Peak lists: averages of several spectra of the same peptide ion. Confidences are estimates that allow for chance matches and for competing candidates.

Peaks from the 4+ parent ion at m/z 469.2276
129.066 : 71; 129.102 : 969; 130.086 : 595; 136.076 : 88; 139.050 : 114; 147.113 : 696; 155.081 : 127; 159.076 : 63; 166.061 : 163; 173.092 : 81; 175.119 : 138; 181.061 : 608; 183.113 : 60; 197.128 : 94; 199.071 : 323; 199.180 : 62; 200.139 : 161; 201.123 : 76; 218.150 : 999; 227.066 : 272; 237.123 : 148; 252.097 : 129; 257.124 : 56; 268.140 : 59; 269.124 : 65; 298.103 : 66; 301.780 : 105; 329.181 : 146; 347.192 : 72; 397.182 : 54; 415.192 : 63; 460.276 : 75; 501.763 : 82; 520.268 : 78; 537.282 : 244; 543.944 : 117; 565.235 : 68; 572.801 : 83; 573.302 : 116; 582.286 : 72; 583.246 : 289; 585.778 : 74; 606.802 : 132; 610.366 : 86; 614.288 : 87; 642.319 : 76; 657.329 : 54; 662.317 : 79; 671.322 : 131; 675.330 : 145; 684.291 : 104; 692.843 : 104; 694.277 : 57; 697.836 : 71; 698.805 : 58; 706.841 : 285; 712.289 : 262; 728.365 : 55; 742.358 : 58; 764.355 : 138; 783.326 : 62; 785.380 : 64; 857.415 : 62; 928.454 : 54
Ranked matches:
1. EDAEREAAERQELEAK | 99%
Modifications: none; Formula: C75H124N24O32; Calculated mass: 1872.8813 Da; Intensity explained: 57%
Peak assignments: 129.102 -> y1-H2O, 130.086 -> y1-NH3, 147.113 -> y1, 200.139 -> y2-H2O, 201.123 -> y2-NH3, 218.150 -> y2, 227.066 -> b2-H2O, 298.103 -> b3-H2O, 329.181 -> y3-H2O, 347.192 -> y3, 397.182 -> internal ERE-H2O, 415.192 -> internal ERE, 460.276 -> y4, 501.763 -> y8++, 520.268 -> y13+++, 537.282 -> y9++, 543.944 -> y14+++, 572.801 -> y10++, 573.302 -> y10++ 13C, 582.286 -> y15+++, 583.246 -> b5-H2O, 698.805 -> b12-H2O++, 712.289 -> b6-H2O, 764.355 -> b13++, 783.326 -> b7-H2O

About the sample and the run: Taxon: Escherichia coli. Dissociation method: HCD.